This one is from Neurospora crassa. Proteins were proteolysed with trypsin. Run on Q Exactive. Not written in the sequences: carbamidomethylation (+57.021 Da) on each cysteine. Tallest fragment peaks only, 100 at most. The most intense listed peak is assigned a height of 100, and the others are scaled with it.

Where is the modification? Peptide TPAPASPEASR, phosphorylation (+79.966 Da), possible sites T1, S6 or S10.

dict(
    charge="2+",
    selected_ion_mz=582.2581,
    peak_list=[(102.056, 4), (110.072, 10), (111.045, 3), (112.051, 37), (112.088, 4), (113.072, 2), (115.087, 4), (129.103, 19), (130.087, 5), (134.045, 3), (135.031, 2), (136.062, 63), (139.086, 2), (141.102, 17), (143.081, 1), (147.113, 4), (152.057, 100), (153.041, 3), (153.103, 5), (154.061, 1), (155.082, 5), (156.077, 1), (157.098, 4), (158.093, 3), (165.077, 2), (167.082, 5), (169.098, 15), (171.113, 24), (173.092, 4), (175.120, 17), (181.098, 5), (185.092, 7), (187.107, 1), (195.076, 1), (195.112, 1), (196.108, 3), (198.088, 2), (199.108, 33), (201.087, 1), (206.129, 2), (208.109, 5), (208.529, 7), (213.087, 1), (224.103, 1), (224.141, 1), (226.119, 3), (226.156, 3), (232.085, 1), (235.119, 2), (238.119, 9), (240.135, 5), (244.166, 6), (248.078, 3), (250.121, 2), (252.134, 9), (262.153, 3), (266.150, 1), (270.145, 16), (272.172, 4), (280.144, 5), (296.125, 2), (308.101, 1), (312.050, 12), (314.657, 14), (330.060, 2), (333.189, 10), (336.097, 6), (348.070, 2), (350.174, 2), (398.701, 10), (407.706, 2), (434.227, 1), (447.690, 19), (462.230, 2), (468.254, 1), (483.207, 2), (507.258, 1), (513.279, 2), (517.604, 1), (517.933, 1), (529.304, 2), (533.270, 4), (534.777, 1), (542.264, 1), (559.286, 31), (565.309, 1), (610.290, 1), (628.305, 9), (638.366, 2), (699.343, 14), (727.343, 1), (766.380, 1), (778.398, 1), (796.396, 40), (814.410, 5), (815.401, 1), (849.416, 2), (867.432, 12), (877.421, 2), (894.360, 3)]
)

Localization to S6 is in line with y5++ at 280.144, y3 at 333.189 and y5 at 559.286; localization to S10 is not. S6 accounts for b2 at 199.108, b3 at 270.145 and y8++ at 447.690, which T1 cannot do. TPAPAS(+79.97)PEASR, with S6 as the site.

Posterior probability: 0.99
Annotated peaks:
| m/z | ion |
|---|---|
| 102.056 | immonium E |
| 112.088 | immonium R-NH3 |
| 158.093 | y1-NH3 |
| 171.113 | a2 |
| 175.120 | y1 |
| 181.098 | b2-H2O |
| 199.108 | b2 |
| 240.135 | internal APA |
| 252.134 | b3-H2O |
| 262.153 | y2 |
| 266.150 | internal PAP |
| 270.145 | b3 |
| 280.144 | y5++ |
| 314.657 | y6-H3PO4++ |
| 333.189 | y3 |
| 336.097 | internal PAS(+79.97) |
| 350.174 | y7-H3PO4++ |
| 398.701 | y8-H3PO4++ |
| 434.227 | y9-H3PO4++ |
| 447.690 | y8++ |
| 462.230 | y4 |
| 483.207 | y9++ |
| 507.258 | b6-H3PO4 |
| 533.270 | precursor-H3PO4++ |
| 542.264 | y5-NH3 |
| 559.286 | y5 |
| 628.305 | y6-H3PO4 |
| 699.343 | y7-H3PO4 |
| 796.396 | y8-H3PO4 |
| 867.432 | y9-H3PO4 |
| 894.360 | y8 |